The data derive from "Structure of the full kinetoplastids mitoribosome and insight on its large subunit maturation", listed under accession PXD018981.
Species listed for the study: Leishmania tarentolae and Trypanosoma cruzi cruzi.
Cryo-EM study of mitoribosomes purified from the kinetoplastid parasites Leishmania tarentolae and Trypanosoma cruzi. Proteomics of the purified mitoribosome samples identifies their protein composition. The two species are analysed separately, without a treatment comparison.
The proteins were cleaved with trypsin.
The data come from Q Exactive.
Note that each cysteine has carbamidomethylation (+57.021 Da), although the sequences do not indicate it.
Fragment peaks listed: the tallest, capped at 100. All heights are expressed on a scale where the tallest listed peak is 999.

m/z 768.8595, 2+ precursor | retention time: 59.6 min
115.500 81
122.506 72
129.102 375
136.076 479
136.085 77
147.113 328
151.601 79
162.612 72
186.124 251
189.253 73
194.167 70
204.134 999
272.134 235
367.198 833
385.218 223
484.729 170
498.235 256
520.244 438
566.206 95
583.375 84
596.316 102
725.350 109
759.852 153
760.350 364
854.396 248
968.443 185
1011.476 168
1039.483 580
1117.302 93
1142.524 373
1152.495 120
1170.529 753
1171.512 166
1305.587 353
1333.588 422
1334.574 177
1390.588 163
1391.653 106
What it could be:
* RDIPNEENAMYGK: 99%
Modifications: none
Formula: C64H101N19O23S
Calculated monoisotopic mass: 1535.7038 Da
Precursor mass error: +0.4 ppm
Matched intensity: 86%
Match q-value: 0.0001
Protein match: Uncharacterized protein (C3747_276g19, A0A2V2VEA0)
Location: 105-117
Organism: Trypanosoma cruzi
Measured neutral mass: 1535.704 Da
Order not shown by the fragments: R1-D2, P4-N5
Peak annotations:
- 129.102: y1-H2O+
- 136.076: immonium Y
- 147.113: y1+
- 186.124: y2-H2O+
- 204.134: y2+
- 272.134: b2+
- 367.198: y3+
- 385.218: b3+
- 484.729: b8++
- 498.235: y4+
- 520.244: b9++
- 596.316: b5+
- 725.350: b6+
- 759.852: precursor-H2O++
- 760.350: precursor-NH3++
- 854.396: b7+
- 968.443: b8+
- 1039.483: b9+
- 1142.524: a10+
- 1152.495: y10+
- 1170.529: b10+
- 1305.587: a11+
- 1333.588: b11+
- 1390.588: b12+